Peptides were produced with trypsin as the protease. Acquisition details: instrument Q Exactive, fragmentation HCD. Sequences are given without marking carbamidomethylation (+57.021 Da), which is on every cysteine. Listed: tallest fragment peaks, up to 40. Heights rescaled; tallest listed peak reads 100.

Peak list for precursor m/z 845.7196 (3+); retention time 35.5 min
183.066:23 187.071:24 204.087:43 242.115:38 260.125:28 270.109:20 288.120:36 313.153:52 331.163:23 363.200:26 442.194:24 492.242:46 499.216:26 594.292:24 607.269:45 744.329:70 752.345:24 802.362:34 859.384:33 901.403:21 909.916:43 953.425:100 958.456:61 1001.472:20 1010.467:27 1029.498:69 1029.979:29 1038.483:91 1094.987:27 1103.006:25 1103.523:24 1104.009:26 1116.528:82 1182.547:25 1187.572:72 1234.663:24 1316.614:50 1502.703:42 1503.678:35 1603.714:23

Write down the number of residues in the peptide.
The peptide has 25 residues.

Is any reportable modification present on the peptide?
Nope.

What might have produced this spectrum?
1. TASAEGLSTNTGEEASAITHDETSR - 99%

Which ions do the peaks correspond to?
187.071 (int. EG), 242.115 (b3-H2O), 260.125 (b3), 270.109 (int. SAE-H2O), 288.120 (int. SAE), 313.153 (b4-H2O), 331.163 (b4), 363.200 (y3), 442.194 (b5-H2O), 492.242 (y4), 499.216 (b6-H2O), 594.292 (y11(2+)), 607.269 (y5), 744.329 (y6), 802.362 (y15(2+)), 859.384 (y16(2+)), 901.403 (y17-NH3(2+)), 909.916 (y17(2+)), 953.425 (y18(2+)), 958.456 (y8), 1001.472 (y19-NH3(2+)), 1029.498 (y9), 1029.979 (y20-NH3(2+)), 1038.483 (y20(2+)), 1103.006 (y21(2+)), 1116.528 (y10), 1187.572 (y11), 1316.614 (y12), 1603.714 (y15)